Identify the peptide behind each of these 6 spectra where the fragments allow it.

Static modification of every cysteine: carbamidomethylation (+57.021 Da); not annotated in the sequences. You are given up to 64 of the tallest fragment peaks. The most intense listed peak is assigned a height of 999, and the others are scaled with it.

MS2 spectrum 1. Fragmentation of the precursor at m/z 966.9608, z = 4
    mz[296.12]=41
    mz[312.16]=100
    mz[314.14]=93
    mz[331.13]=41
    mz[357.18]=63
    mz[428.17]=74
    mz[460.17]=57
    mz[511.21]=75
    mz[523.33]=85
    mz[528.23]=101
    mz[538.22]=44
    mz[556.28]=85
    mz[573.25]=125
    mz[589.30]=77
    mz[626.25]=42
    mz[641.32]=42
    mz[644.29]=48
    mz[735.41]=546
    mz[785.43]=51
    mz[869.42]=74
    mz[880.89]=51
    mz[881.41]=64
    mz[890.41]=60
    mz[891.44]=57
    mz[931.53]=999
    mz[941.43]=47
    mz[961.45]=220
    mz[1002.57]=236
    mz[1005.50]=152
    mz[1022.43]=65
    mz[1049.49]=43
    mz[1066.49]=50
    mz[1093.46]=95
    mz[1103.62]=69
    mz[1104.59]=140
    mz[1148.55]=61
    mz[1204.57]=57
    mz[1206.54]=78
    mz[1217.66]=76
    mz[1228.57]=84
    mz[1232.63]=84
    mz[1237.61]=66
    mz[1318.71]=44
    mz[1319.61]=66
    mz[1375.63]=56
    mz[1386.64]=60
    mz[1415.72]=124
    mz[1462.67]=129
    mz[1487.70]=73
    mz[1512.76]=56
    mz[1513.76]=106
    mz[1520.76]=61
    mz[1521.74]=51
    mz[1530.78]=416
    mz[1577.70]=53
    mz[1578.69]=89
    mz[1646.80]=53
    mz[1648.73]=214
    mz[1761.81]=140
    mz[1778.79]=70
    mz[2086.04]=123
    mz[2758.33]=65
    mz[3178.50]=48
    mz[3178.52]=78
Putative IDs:
  LSENELADSFADTDRNPPVFDPDTNTAPVPDTFKK via the M+1 peak - moderate, 80%
  LSENELADSFADTDRN[Deamidated]PPVFDPDTNTAPVPDTFKK - very low, 10%
Protein's organism: Streptomyces rimosus | Measured neutral mass: 3863.814 Da (M+1 peak)
Fragment matches under the best match: 523.33 [y4]; 735.41 [y6]; 931.53 [y8]; 1002.57 [y9]; 1103.62 [y10]; 1217.66 [y11]; 1318.71 [y12]; 1530.78 [y14]; 2086.04 [y19]; 2758.33 [y25]; 3178.50 [y29]; 573.25 [b5]; 1778.79 [b16]; 1415.72 [y13-H2O]; 1512.76 [y14-H2O]; 1513.76 [y14-NH3]; 1487.70 [y27-H2O 2+]; 312.16 [b3-H2O]; 941.43 [b9-H2O]; 880.89 [b16-H2O 2+]; 296.12 [PDT-H2O internal]; 314.14 [PDT internal]; 331.13 [SEN internal]; 357.18 [NEL internal]; 428.17 [PDTN internal]; 460.17 [SENE internal]; 556.28 [PPVFD internal]; 589.30 [PDTFK internal]; 881.41 [b16-H2O 2+ 13C]

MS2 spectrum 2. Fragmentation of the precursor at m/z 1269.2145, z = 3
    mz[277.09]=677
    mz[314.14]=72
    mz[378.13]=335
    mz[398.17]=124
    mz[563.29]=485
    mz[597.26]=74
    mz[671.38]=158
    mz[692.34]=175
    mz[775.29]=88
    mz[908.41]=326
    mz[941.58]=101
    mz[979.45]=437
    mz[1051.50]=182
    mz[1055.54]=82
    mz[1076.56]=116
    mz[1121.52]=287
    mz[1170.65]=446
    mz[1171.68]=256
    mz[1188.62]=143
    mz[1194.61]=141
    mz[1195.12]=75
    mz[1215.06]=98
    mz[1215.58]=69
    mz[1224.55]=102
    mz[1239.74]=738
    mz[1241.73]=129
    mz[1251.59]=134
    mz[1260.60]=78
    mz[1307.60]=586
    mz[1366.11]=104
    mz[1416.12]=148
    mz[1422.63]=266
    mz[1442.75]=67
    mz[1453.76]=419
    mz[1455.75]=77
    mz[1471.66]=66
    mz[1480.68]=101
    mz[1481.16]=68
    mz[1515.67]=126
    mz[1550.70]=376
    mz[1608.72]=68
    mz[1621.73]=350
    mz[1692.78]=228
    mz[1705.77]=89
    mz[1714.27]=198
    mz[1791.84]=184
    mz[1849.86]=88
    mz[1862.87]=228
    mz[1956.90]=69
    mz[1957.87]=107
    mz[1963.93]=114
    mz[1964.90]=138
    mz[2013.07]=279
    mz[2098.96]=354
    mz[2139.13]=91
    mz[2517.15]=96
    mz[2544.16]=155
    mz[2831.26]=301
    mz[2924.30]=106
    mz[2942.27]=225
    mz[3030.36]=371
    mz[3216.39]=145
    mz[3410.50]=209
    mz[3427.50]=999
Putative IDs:
  M[Oxidation]ETPDNAAQTADDAQEHTGIAAQDWAAASEEPQYR via the M+1 peak - high, 90%
Theoretical neutral mass: 3803.6242 Da | Protein's organism: Streptomyces rimosus | Measured neutral mass: 3804.622 Da (M+1 peak)
Fragment matches: 563.29 [y4]; 692.34 [y5]; 908.41 [y7]; 979.45 [y8]; 1121.52 [y10]; 1307.60 [y11]; 1422.63 [y12]; 1550.70 [y13]; 1621.73 [y14]; 1692.78 [y15]; 1862.87 [y17]; 1963.93 [y18]; 1215.06 [y22 2+]; 2544.16 [y23]; 2831.26 [y26]; 1416.12 [y26 2+]; 3030.36 [y28]; 1515.67 [y28 2+]; 3427.50 [y32]; 1714.27 [y32 2+]; 277.09 [b2]; 378.13 [b3]; 775.29 [b7]; 2942.27 [y27-NH3]; 1471.66 [y27-NH3 2+]; 3410.50 [y32-NH3]; 1705.77 [y32-NH3 2+]; 314.14 [b3-CH4SO]; 398.17 [PDNA internal]; 597.26 [PDNAAQ internal]; 1215.58 [y22 2+ 13C]

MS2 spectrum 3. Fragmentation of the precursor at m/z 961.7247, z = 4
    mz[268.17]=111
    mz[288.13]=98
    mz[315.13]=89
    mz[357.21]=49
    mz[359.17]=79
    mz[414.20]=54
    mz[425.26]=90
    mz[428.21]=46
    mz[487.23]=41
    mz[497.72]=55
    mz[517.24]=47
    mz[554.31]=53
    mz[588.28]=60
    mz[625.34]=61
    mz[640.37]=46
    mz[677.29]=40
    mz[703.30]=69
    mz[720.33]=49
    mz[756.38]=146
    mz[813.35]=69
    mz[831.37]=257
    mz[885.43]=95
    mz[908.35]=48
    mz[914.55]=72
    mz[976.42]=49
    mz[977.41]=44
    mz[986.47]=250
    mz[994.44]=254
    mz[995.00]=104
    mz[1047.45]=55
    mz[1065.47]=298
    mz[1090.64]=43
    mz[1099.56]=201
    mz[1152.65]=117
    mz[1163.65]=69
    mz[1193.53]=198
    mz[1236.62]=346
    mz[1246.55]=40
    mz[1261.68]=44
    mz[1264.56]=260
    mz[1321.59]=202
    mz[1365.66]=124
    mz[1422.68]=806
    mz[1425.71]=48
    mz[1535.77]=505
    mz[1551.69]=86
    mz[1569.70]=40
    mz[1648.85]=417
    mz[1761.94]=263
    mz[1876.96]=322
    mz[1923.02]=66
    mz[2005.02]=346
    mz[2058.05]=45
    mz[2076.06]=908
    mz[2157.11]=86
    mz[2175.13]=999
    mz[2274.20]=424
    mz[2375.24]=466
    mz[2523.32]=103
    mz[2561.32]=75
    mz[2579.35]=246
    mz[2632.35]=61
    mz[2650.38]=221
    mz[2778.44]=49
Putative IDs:
  LTAACADQYAQAGFTVVAQDILLGEHLTEMAEHIR via the M+1 peak - very high, 99%
Theoretical neutral mass: 3841.8767 Da | Protein's organism: Streptomyces rimosus | Measured neutral mass: 3842.870 Da (M+1 peak)
Fragment matches: 425.26 [y3]; 554.31 [y4]; 625.34 [y5]; 756.38 [y6]; 885.43 [y7]; 986.47 [y8]; 1099.56 [y9]; 1236.62 [y10]; 1365.66 [y11]; 1422.68 [y12]; 1535.77 [y13]; 1648.85 [y14]; 1761.94 [y15]; 1876.96 [y16]; 2005.02 [y17]; 2076.06 [y18]; 2175.13 [y19]; 2274.20 [y20]; 2375.24 [y21]; 2579.35 [y23]; 2650.38 [y24]; 2778.44 [y25]; 357.21 [b4]; 517.24 [b5]; 588.28 [b6]; 831.37 [b8]; 1065.47 [b10]; 1193.53 [b11]; 1264.56 [b12]; 1321.59 [b13]; 1569.70 [b15]; 2058.05 [y18-H2O]; 2157.11 [y19-H2O]; 2561.32 [y23-H2O]; 2632.35 [y24-H2O]; 268.17 [b3-H2O]; 813.35 [b8-H2O]; 976.42 [b9-H2O]; 977.41 [b9-NH3]; 1047.45 [b10-H2O]; 1246.55 [b12-H2O]; 1551.69 [b15-H2O]; 315.13 [ADQ internal]; 414.20 [VAQD internal]; 428.21 [AQDI internal]

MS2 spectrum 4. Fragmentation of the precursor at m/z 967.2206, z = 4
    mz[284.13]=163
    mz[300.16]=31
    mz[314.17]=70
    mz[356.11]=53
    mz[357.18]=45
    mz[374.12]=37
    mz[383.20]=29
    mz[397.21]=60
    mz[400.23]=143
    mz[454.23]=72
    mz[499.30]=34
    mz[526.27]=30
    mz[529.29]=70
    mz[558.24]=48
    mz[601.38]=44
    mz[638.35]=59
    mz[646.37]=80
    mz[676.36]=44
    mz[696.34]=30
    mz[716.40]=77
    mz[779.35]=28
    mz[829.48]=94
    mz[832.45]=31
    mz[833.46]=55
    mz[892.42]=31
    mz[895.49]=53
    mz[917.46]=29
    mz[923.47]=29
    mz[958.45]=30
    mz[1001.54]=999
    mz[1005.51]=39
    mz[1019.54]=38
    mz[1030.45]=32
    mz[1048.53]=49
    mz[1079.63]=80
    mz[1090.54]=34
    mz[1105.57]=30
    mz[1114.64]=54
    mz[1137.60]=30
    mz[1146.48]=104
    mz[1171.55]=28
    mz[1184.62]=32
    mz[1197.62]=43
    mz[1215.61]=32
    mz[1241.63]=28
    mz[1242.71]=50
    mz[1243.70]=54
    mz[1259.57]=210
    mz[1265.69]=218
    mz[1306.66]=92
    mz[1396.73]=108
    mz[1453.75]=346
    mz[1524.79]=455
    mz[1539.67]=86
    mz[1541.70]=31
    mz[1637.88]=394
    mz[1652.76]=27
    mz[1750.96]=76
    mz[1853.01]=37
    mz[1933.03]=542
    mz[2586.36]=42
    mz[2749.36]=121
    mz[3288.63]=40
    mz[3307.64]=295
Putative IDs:
  LAEEDPSFQVHTDEETGQTIIAGMGELHLDVLVDR via the M+1 peak - high, 90%
Theoretical neutral mass: 3863.8524 Da | Protein's organism: Streptomyces rimosus | Measured neutral mass: 3864.853 Da (M+1 peak)
Fragment matches: 716.40 [y6]; 829.48 [y7]; 1079.63 [y9]; 1265.69 [y11]; 1396.73 [y12]; 1453.75 [y13]; 1524.79 [y14]; 1637.88 [y15]; 1750.96 [y16]; 1306.66 [y24 2+]; 2749.36 [y25]; 3307.64 [y30]; 314.17 [b3]; 558.24 [b5]; 300.16 [GEL internal]; 356.11 [EED-H2O internal]; 374.12 [EED internal]; 696.34 [PSFQVH internal]

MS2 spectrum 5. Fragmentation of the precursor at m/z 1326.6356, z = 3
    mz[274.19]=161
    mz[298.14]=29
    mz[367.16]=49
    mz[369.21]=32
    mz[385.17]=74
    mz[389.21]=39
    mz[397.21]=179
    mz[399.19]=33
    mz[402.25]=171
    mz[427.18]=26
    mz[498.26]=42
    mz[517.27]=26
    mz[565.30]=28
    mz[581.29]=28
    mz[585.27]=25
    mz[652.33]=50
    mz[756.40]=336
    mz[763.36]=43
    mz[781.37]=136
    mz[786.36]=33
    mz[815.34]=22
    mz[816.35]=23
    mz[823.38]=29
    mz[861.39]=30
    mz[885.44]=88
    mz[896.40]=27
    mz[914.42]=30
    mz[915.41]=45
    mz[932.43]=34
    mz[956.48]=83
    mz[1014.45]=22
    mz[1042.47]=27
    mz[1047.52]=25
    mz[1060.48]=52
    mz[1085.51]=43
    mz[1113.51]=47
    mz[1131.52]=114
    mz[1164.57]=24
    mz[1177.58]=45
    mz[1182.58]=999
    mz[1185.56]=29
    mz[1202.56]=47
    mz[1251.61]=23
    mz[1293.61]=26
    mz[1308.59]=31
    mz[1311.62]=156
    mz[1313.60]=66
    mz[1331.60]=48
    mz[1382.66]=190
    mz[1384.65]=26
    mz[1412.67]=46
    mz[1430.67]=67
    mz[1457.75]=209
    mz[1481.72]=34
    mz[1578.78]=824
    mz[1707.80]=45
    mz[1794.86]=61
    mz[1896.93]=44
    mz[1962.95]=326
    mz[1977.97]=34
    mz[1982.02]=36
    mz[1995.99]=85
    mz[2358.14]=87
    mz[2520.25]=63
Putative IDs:
  VSETVEDTAQAAEVSTPVAEPASEPVAEPEAEPAADGAVR via the M+1 peak - very high, 99%
Theoretical neutral mass: 3975.8709 Da | Protein's organism: Streptomyces rimosus | Measured neutral mass: 3976.885 Da (M+1 peak)
Fragment matches: 274.19 [y2]; 402.25 [y4]; 517.27 [y5]; 756.40 [y8]; 885.44 [y9]; 956.48 [y10]; 1182.58 [y12]; 1311.62 [y13]; 1382.66 [y14]; 1481.72 [y15]; 1578.78 [y16]; 1794.86 [y18]; 1962.95 [y20]; 861.39 [b8]; 932.43 [b9]; 1060.48 [b10]; 1131.52 [b11]; 1202.56 [b12]; 1331.60 [b13]; 1430.67 [b14]; 1164.57 [y12-H2O]; 1293.61 [y13-H2O]; 781.37 [y16-NH3 2+]; 298.14 [b3-H2O]; 399.19 [b4-H2O]; 498.26 [b5-H2O]; 914.42 [b9-H2O]; 1042.47 [b10-H2O]; 1113.51 [b11-H2O]; 1313.60 [b13-H2O]; 1412.67 [b14-H2O]; 369.21 [TPVA internal]; 385.17 [EPAS internal]; 397.21 [PVAE internal]; 427.18 [AEPE internal]; 565.30 [PVAEPA internal]; 581.29 [PASEPV internal]; 915.41 [b9-H2O 13C]

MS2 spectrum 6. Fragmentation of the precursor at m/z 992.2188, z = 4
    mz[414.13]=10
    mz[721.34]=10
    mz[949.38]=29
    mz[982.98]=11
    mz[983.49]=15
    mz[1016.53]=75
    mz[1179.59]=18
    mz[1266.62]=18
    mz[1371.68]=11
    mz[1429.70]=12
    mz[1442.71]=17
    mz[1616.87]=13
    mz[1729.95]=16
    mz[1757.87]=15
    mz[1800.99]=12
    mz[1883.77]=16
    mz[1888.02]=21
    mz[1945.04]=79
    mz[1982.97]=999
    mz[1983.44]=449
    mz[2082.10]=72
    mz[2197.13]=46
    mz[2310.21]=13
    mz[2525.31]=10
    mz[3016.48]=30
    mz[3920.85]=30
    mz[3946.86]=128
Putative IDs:
  RGCGSGSGETPCFSGASIDHGSALSPSLVTVETSRPTSR via the M+1 peak - high, 90%
Theoretical neutral mass: 3963.8439 Da | Protein's organism: Streptomyces rimosus | Measured neutral mass: 3964.846 Da (M+1 peak)
Fragment matches: 1616.87 [y15]; 1729.95 [y16]; 1800.99 [y17]; 1888.02 [y18]; 1945.04 [y19]; 2082.10 [y20]; 2197.13 [y21]; 2310.21 [y22]; 2525.31 [y25]; 3016.48 [y29]; 949.38 [b10]; 1883.77 [b19]; 1371.68 [y27-NH3 2+]

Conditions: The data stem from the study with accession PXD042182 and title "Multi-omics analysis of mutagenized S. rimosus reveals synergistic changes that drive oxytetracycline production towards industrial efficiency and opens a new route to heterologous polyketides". The sample was sourced from Streptomyces rimosus subsp. rimosus. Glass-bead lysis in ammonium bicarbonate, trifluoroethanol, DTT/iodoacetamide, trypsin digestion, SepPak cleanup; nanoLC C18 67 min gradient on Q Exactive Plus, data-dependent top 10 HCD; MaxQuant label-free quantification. Sample conditions: material: cells. Protease for the digest: trypsin. Processing: isotope clusters collapsed and converted to charge 1; other peaks left as measured.